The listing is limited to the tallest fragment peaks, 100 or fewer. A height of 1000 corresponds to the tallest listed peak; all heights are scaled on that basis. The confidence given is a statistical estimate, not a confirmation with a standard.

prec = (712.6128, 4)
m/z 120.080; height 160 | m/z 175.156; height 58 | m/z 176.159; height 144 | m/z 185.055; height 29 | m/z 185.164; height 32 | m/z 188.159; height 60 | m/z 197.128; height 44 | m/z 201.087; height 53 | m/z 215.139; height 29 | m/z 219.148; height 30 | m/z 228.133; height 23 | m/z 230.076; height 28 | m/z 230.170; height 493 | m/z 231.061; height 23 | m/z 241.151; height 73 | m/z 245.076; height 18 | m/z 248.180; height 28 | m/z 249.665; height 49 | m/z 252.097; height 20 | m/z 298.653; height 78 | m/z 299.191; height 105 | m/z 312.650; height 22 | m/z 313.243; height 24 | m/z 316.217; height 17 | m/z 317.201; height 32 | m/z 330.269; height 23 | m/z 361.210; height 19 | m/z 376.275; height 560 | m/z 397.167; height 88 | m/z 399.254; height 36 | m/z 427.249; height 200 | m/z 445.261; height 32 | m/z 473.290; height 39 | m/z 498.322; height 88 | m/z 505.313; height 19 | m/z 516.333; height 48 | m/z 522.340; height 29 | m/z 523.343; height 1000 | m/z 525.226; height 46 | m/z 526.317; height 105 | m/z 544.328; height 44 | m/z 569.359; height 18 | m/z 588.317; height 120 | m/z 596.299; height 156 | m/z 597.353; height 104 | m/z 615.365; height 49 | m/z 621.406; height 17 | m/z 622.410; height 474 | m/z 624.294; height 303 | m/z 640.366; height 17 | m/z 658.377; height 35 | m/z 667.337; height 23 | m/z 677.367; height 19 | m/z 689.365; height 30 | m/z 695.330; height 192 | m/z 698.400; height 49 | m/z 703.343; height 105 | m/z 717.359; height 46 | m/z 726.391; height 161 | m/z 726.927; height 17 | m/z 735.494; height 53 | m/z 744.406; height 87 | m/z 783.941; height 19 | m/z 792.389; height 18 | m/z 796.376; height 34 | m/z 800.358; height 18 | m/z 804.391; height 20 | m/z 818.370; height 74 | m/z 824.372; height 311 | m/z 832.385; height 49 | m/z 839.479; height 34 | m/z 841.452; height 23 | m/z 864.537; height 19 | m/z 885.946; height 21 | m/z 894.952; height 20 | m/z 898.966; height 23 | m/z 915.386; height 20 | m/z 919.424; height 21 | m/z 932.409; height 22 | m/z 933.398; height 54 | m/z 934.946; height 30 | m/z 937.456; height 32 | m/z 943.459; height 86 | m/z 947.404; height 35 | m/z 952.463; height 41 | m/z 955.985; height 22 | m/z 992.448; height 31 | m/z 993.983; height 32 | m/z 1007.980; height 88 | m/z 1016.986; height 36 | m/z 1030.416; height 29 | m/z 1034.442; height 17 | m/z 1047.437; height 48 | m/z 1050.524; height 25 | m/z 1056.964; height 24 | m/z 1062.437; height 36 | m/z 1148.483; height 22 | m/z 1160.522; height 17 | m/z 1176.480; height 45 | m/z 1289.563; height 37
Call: (tmt)-S(ph)QVAELNDDDK(tmt)DDEIVFK(tmt)
Reliability: 99%
Modifications: a TMT 6/10/11-plex tag on the N-terminus, phosphorylation on S1, a TMT 6/10/11-plex tag on K11 and a TMT 6/10/11-plex tag on K18 | Theoretical neutral mass: 2846.4195 Da | Bonds covered: 14 of 17 | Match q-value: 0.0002 | Protein: MKI67 FHA domain-interacting nucleolar phosphoprotein (NIFK, Q9BYG3) | Residues: 247-264 | Order not fixed by the main ion series: D10-D13
Annotation: 120.080 -> imm. F; 201.087 -> internal AE; 228.133 -> internal QV; 230.076 -> internal ND; 230.170 -> cleaved tag; 231.061 -> internal DD; 245.076 -> internal DE; 376.275 -> y1+; 397.167 -> b1+; 427.249 -> b2-H3PO4+; 473.290 -> internal DK(tmt); 523.343 -> y2+; 525.226 -> b2+; 526.317 -> b3-H3PO4+; 588.317 -> internal DDK(tmt); 596.299 -> a3+; 597.353 -> b4-H3PO4+; 622.410 -> y3+; 624.294 -> b3+; 667.337 -> a4+; 695.330 -> b4+; 703.343 -> internal DDDK(tmt); 717.359 -> internal K(tmt)DDE; 726.391 -> b5-H3PO4+; 735.494 -> y4+; 783.941 -> y9++; 796.376 -> a5+; 824.372 -> b5+; 839.479 -> b6-H3PO4+; 841.452 -> y10++; 864.537 -> y5+; 885.946 -> b12-H3PO4++; 898.966 -> y11++; 937.456 -> b6+; 943.459 -> b13-H3PO4++; 955.985 -> y12++; 992.448 -> b13++; 1007.980 -> b14-H3PO4++; 1056.964 -> b14++

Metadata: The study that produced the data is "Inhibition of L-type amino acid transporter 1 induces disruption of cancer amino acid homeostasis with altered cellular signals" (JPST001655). Organism(s): Homo sapiens. Sample details: material: biliary tract cancer cells; strain: KKU-213; time: 30 min; extract: Fe(III)-IMAC phosphopeptide enrichment. The peptides come from proteins digested with trypsin. The spectra were recorded on Q Exactive.